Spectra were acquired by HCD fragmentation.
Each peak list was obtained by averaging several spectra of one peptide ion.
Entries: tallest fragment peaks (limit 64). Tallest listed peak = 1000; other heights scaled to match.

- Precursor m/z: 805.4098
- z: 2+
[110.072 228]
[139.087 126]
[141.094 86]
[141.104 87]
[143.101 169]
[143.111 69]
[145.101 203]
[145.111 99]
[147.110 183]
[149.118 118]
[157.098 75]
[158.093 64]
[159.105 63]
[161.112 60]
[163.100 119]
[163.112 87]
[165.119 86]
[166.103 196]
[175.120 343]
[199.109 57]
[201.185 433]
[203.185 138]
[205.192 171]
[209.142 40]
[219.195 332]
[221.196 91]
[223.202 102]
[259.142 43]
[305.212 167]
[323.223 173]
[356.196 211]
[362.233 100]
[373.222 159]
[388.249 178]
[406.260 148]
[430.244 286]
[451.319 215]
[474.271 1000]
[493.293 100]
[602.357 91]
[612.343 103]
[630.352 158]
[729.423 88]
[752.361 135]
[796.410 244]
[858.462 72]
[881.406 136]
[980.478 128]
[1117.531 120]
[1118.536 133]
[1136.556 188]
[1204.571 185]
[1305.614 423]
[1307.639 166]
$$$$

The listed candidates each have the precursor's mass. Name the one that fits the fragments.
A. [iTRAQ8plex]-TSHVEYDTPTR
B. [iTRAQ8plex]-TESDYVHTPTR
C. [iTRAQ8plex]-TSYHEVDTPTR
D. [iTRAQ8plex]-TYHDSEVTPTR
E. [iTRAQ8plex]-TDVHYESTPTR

Final answer: A, [iTRAQ8plex]-TSHVEYDTPTR. b and y ions that find a matching peak: 14 for A, 6 for B, 8 for C, 6 for D and 6 for E.

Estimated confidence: 99%
Peak labels: 175.120 (y1) | 373.222 (y3) | 474.271 (y4) | 752.361 (y6) | 881.406 (y7) | 980.478 (y8) | 1117.531 (y9) | 1204.571 (y10) | 406.260 (b1) | 493.293 (b2) | 630.352 (b3) | 729.423 (b4) | 858.462 (b5) | 1136.556 (b7) | 158.093 (y1-NH3) | 259.142 (y2-NH3) | 356.196 (y3-NH3) | 612.343 (b3-H2O) | 1118.536 (b7-H2O) | 602.357 (a3) | 796.410 (p-H2O^2) | 199.109 (int. TP) | 110.072 (imm(H)) | 305.212 (cleaved tag)